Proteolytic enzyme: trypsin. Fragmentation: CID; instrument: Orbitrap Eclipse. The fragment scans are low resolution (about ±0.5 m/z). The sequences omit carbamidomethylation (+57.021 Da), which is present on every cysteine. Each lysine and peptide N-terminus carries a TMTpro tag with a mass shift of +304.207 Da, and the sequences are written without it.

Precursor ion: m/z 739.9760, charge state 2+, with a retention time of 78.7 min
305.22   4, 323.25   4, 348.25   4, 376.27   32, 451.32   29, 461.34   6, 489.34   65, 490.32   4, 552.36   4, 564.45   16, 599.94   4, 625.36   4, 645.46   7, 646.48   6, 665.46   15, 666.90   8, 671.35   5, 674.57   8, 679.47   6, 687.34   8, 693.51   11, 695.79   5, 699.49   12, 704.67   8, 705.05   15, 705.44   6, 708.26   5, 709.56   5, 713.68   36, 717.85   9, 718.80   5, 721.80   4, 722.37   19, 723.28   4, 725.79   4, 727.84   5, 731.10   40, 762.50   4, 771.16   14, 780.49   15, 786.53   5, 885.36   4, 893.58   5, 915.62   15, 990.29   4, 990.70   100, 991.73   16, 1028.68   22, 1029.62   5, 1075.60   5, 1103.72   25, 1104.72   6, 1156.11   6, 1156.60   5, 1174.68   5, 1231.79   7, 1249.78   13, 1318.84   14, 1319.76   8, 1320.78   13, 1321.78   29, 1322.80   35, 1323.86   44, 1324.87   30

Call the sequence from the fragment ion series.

The precursor at m/z 739.9760, charge 2+, has a neutral mass of 1477.937 Da.

y ladder from the C-terminus, baseline water + proton = 19.018:
y1 451.32: +432.30 = K(+304.21)
y2 564.45: +113.13 = L/I
y3 693.51: +129.06 = E
y4 780.49: +86.98 = S
y5 893.58: +113.09 = L/I
y6 990.70: +97.12 = P
y7 1103.72: +113.02 = L/I
Mass difference, last y ion to MH+: 375.22 = A with the terminal +304.21

b ladder, starting at 1.007 for a proton, read from the N-terminus:
b1 376.27: +375.26 = A with the terminal +304.21
b2 489.34: +113.07 = L/I
b4 699.49: +210.15 = a gap that could be L/I + P
b5 786.53: +87.04 = S
b6 915.62: +129.09 = E
b7 1028.68: +113.06 = L/I
Delta mass, final b ion to full peptide (MH+ minus water): 432.25 = K(+304.21)

The peptide matched here is ALPLSEIK; its mass is calculated as 1477.937 Da. The ladders do not distinguish L from I.

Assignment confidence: near certain
Fragment assignments:
m/z 348.25: a1
m/z 376.27: b1
m/z 451.32: y1
m/z 461.34: a2
m/z 489.34: b2
m/z 490.32: b2 iso1
m/z 552.36: y7++
m/z 564.45: y2
m/z 693.51: y3
m/z 699.49: b4
m/z 731.10: prec-H2O++
m/z 762.50: y4-H2O
m/z 780.49: y4
m/z 786.53: b5
m/z 893.58: y5
m/z 915.62: b6
m/z 990.70: y6
m/z 991.73: y6 iso1
m/z 1028.68: b7
m/z 1029.62: b7 iso1
m/z 1103.72: y7
m/z 1104.72: y7 iso1